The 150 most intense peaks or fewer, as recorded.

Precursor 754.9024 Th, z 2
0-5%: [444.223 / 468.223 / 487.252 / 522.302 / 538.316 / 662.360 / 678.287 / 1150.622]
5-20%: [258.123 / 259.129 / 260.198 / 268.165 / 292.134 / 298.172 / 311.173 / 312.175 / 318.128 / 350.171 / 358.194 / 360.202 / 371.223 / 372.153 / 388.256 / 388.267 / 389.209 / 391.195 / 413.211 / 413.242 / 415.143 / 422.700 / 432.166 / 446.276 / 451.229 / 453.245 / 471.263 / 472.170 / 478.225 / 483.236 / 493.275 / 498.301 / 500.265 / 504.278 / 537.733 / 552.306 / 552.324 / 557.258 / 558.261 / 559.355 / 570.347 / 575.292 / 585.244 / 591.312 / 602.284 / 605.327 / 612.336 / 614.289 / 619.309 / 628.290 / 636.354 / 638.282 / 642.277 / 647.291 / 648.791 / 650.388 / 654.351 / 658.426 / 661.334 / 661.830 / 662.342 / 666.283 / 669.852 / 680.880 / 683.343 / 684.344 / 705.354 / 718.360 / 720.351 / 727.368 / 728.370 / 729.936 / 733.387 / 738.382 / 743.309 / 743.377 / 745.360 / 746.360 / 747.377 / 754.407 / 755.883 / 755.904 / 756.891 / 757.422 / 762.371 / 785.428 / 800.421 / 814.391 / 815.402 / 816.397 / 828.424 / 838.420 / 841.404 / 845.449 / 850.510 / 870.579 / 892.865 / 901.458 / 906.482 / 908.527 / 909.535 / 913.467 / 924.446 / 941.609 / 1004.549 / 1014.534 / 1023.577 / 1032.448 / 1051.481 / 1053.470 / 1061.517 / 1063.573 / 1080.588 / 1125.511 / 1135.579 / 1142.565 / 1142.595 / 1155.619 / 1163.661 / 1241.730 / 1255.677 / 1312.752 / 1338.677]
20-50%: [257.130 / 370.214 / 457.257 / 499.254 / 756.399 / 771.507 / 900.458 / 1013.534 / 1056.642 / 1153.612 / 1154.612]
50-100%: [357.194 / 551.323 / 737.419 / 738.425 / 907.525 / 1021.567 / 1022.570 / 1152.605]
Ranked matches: {"VAWMNGLSVYQIK": "near certain, 99%"}
Modified residues: none
Calculated mass: 1507.7857 Da
Bonds covered: 11 of 12
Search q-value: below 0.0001
Measured neutral mass: 1507.790 Da
Termini: one end was not made by the enzyme
Assigned peaks:
mz,ion
258.123,int. AW
260.198,y2+
318.128,int. WM
350.171,int. SVY
357.194,b3+
358.194,b3+ 13C
360.202,y6-H2O++
371.223,y3-NH3+
388.256,y3+
391.195,int. VYQ
551.323,y4+
552.324,y4+ 13C
585.244,b5-NH3+
602.284,b5+
642.277,b6-NH3+
650.388,y5+
661.334,y11-NH3++
661.830,y11-NH3++ 13C
669.852,y11++
705.354,y12++
737.419,y6+
738.425,y6+ 13C
841.404,b8-H2O+
850.510,y7+
907.525,y8+
908.527,y8+ 13C
909.535,y8+ 13C2
1004.549,y9-NH3+
1021.567,y9+
1022.570,y9+ 13C
1023.577,y9+ 13C2
1135.579,y10-NH3+
1152.605,y10+
1153.612,y10+ 13C
1154.612,y10+ 13C2
1155.619,y10+ 13C3
1338.677,y11+

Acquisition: Organism: Homo sapiens. Conditions of this sample: material: cerebral cortex; clinical group: Alzheimer disease; extract: sarkosyl-insoluble fraction. The peptides result from digestion with trypsin. Acquired on timsTOF Pro.